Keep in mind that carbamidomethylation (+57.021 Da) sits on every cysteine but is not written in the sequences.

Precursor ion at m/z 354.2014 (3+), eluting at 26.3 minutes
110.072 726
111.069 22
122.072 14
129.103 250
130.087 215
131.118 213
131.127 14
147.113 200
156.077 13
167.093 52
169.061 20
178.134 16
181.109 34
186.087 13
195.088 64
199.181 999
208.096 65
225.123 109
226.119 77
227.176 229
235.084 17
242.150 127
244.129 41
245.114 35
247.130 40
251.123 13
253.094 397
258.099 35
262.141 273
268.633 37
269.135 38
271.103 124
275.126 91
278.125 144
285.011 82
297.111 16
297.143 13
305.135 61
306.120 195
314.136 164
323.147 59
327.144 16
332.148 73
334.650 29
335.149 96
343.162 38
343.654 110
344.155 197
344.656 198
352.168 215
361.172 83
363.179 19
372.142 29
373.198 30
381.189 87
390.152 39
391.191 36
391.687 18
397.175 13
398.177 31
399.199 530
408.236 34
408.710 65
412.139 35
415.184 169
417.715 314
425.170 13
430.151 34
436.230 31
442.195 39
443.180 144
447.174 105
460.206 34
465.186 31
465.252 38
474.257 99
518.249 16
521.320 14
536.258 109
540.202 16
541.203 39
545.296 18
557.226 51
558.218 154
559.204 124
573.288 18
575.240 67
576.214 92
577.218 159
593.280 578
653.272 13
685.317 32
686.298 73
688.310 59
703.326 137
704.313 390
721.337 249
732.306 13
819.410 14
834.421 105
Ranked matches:
1. LLLQGHHDK (confidence 99%)
Precursor mass error: -0.1 ppm | Explained intensity: 65% | Backbone bonds with an ion: 8 of 8 | Protein: WD repeat and FYVE domain-containing protein 1 (WDFY1, Q8IWB7) | Residues: 236-244 | Observed mass: 1059.582 Da
Peak annotations: 110.072 immonium H, 129.103 y(1)-H2O, 130.087 y(1)-NH3, 147.113 y(1), 167.093 int GH-CO, 186.087 int QG, 195.088 int GH, 199.181 a(2), 227.176 b(2), 242.150 int LQ, 244.129 y(2)-H2O, 245.114 y(2)-NH3, 247.130 int HH-CO, 253.094 int HD, 262.141 y(2), 268.633 y(4)²⁺, 275.126 int HH, 297.143 y(5)²⁺, 323.147 int QGH, 332.148 int GHH, 352.168 y(6)-H2O²⁺, 361.172 y(6)²⁺, 381.189 y(3)-H2O, 390.152 int HHD, 399.199 y(3), 408.710 y(7)-H2O²⁺, 417.715 y(7)²⁺, 436.230 int LQGH, 447.174 int GHHD, 460.206 int QGHH, 465.252 y(8)-H2O²⁺, 474.257 y(8)²⁺, 518.249 y(4)-H2O, 536.258 y(4), 593.280 y(5), 703.326 y(6)-H2O, 704.313 y(6)-NH3, 721.337 y(6), 834.421 y(7)

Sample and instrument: This one is from Homo sapiens. Fragmented using HCD.